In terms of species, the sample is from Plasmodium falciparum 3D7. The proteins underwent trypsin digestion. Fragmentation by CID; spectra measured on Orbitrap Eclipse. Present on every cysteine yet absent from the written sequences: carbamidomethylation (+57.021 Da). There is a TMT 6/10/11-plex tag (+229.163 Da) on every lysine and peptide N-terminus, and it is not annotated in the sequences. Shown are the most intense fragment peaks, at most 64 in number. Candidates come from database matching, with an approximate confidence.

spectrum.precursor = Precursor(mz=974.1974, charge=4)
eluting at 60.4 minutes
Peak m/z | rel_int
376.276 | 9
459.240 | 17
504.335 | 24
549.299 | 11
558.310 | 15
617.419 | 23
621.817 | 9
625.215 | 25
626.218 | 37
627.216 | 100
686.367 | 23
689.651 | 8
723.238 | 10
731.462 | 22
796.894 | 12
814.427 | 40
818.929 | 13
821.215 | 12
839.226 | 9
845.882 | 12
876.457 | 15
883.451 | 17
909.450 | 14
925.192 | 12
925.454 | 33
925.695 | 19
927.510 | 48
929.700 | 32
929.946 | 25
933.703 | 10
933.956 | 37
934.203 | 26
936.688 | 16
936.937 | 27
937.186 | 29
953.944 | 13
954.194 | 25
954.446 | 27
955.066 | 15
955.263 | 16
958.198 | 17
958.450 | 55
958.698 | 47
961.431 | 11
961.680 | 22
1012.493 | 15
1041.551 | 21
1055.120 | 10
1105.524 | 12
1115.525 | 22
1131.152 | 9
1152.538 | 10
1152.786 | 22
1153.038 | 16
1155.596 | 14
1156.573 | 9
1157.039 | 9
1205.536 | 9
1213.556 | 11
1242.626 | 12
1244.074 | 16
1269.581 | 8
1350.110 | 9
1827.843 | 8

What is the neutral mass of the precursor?
3892.760 Da, where the mass equals 4 times (m/z − 1.00728).

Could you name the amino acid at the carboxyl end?
Lysine, i.e. K.

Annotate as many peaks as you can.
376.276 -> y1 +K, 504.335 -> y2 +Q, 617.419 -> y3 +I, 731.462 -> y4 +N, 549.299 -> y7^2 +NDH, 845.882 -> y11^2, 689.651 -> y14^3 +NYV, 1205.536 -> y17^2 +NND, 459.240 -> b2 +ND, 558.310 -> b3 +V, 686.367 -> b4 +Q, 814.427 -> b5 +Q, 927.510 -> b6 +I, 1041.551 -> b7 +N, 1155.596 -> b8 +N, 1242.626 -> b9 +S, 1827.843 -> b14, 796.894 -> y11-H3PO4^2, 1213.556 -> y18-H3PO4^2, 1350.110 -> b21-H3PO4^2, 958.198 -> parent-CH4SO^4, 958.450 -> parent-CH4SO^4+i, 958.698 -> parent-CH4SO^4+2i

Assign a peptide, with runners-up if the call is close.
NDVQQINNSQNNNDNYVHQM(ox)T(ph)NDHNIQK [firm, 99%]

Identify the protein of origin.
H(+)-exporting diphosphatase (PF3D7_1235200, Q8I570), residues 156 to 183.

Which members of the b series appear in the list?
b2, b3, b4, b5, b6, b7, b8, b9 and b14.

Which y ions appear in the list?
y1, y2, y3, y4, y7, y11, y14 and y17.

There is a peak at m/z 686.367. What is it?
mz=686.367; ion=b4; description=the first 4 residues (NDVQ), charge 1+